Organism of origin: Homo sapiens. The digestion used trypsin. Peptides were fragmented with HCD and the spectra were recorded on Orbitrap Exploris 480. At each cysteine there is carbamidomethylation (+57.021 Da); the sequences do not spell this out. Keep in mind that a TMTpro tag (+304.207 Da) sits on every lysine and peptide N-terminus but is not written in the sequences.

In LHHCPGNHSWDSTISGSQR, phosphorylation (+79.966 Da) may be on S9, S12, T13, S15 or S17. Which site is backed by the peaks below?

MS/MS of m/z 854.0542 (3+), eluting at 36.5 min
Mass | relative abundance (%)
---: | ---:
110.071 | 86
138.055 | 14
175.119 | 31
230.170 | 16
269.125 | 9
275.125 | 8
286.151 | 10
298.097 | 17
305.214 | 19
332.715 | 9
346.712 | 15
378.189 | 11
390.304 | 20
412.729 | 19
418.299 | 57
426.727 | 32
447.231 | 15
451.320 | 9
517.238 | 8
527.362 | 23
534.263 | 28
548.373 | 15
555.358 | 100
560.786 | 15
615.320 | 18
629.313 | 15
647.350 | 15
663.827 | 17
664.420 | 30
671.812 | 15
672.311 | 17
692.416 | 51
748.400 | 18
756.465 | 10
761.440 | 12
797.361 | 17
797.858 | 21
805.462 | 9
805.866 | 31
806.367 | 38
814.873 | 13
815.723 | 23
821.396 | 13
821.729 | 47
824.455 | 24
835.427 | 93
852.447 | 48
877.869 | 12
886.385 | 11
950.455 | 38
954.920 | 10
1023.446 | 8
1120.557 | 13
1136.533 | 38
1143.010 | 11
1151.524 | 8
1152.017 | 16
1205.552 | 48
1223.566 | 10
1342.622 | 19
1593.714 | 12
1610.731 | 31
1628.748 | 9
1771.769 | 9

Localization to S9 is in line with y8 at 835.427, y9 at 950.455 and y10 at 1136.533; localization to S12 is not. Agreement with y8 at 835.427, y9 at 950.455 and y10 at 1136.533 is found for S9 but not for T13. Judged by y8 at 835.427, y9 at 950.455 and y10 at 1136.533, the fit is to S9 and not to S15. The modified residue is S9: LHHCPGNHS[+79.9663]WDSTISGSQR.

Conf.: 0.99
Fragment assignments:
| m/z | ion |
|---|---|
| 110.071 | immonium H |
| 175.119 | y1 |
| 269.125 | internal PGN |
| 275.125 | internal HH |
| 286.151 | y2-NH3 |
| 298.097 | internal HC |
| 305.214 | tag ion |
| 346.712 | b3(2+) |
| 390.304 | a1 |
| 418.299 | b1 |
| 426.727 | b4(2+) |
| 447.231 | y4 |
| 517.238 | y5-NH3 |
| 527.362 | a2 |
| 534.263 | y5 |
| 555.358 | b2 |
| 560.786 | b7(2+) |
| 629.313 | b8(2+) |
| 647.350 | y6 |
| 663.827 | b9-H3PO4(2+) |
| 664.420 | a3 |
| 671.812 | y12-H3PO4(2+) |
| 672.311 | y12-H3PO4(2+) isotope |
| 692.416 | b3 |
| 748.400 | y7 |
| 821.396 | prec-H3PO4(3+) |
| 824.455 | a4 |
| 835.427 | y8 |
| 852.447 | b4 |
| 950.455 | y9 |
| 1120.557 | b7 |
| 1136.533 | y10 |
| 1205.552 | y11-H3PO4 |
| 1342.622 | y12-H3PO4 |